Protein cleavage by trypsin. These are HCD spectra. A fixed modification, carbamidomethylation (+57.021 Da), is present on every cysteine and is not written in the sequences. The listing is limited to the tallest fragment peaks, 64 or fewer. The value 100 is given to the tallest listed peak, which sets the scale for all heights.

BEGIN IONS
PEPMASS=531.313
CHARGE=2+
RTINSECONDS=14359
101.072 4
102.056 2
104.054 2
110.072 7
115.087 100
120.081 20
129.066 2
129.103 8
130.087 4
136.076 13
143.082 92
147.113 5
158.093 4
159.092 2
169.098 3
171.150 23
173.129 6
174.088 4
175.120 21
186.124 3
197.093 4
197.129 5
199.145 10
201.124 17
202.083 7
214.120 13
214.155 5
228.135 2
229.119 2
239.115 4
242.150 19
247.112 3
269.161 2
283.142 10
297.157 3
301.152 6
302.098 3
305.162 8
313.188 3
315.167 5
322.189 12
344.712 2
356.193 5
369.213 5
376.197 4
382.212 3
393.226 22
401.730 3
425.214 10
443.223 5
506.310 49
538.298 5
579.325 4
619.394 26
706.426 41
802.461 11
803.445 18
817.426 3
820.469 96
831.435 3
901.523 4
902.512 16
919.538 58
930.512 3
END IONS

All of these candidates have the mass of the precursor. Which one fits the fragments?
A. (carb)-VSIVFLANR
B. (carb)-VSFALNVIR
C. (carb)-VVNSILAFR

Choice C ((carb)-VVNSILAFR).

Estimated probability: 0.99
Assigned peaks:
| m/z | ion |
|---|---|
| 115.087 | a1 |
| 820.469 | y7 |
| 143.082 | b1 |
| 919.538 | y8 |
| 506.310 | y4 |
| 706.426 | y6 |
| 619.394 | y5 |
| 393.226 | y3 |
| 175.120 | y1 |
| 120.081 | imm F |
| 242.150 | b2 |
| 803.445 | y7-NH3 |
| 201.124 | int. SI |
| 902.512 | y8-NH3 |
| 214.120 | int. VN |
| 322.189 | y2 |
| 802.461 | y7-H2O |
| 425.214 | b4-H2O |
| 283.142 | int. VNS-H2O |
| 305.162 | y2-NH3 |
| 202.083 | int. NS |
| 301.152 | int. VNS |
| 173.129 | int. SI-CO |
| 443.223 | b4 |
| 356.193 | b3 |
| 315.167 | int. NSI |
| 214.155 | a2 |
| 538.298 | b5-H2O |
| 376.197 | y3-NH3 |
| 901.523 | y8-H2O |
| 158.093 | y1-NH3 |
| 174.088 | int. NS-CO |
| 297.157 | int. NSI-H2O |
| 186.124 | int. VN-CO |
| 401.730 | y7-H2O^2 |
| 344.712 | y6-H2O^2 |